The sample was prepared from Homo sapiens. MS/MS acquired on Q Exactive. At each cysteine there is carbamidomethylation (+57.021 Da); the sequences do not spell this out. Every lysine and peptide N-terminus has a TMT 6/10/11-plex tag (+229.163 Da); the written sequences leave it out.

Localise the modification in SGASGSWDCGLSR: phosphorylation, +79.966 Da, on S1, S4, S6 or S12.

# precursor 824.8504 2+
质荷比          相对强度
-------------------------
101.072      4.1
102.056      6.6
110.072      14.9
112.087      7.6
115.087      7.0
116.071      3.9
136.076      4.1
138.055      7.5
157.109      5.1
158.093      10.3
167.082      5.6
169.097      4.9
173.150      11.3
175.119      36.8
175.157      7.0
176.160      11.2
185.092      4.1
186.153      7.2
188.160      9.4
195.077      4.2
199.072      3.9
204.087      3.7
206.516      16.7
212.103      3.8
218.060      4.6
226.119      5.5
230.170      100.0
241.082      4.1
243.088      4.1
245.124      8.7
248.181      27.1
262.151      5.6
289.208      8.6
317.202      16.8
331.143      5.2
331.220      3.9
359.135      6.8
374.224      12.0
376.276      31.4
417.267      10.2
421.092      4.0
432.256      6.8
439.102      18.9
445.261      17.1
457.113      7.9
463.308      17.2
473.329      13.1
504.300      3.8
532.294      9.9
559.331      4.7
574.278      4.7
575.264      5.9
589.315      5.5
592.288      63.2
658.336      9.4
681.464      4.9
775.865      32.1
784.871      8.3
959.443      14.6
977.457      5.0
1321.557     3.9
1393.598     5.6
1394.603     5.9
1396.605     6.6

SGASGS[Phospho]WDCGLSR, with S6 as the site. Looking at b4 at 532.294 and b5 at 589.315, the match is with S6, not with S4. On the basis of b1 at 317.202, b2 at 374.224 and b3 at 445.261, the site that fits is S6, not S1. When tested against y2 at 262.151, y4 at 432.256 and y5 at 592.288, the placement at S6 holds and the placement at S12 does not.

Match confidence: firm
Matched peaks:
112.087 → Imm-R-NH3
157.109 → y1-H2O
158.093 → y1-NH3
175.119 → y1
230.170 → intact tag
245.124 → y2-NH3
262.151 → y2
289.208 → a1
317.202 → b1
331.143 → internal CGL
374.224 → b2
417.267 → a3
432.256 → y4
445.261 → b3
504.300 → a4
532.294 → b4
574.278 → y5-H2O
575.264 → y5-NH3
589.315 → b5
592.288 → y5
658.336 → b6-H3PO4
775.865 → precursor-H3PO4++
959.443 → b8-H3PO4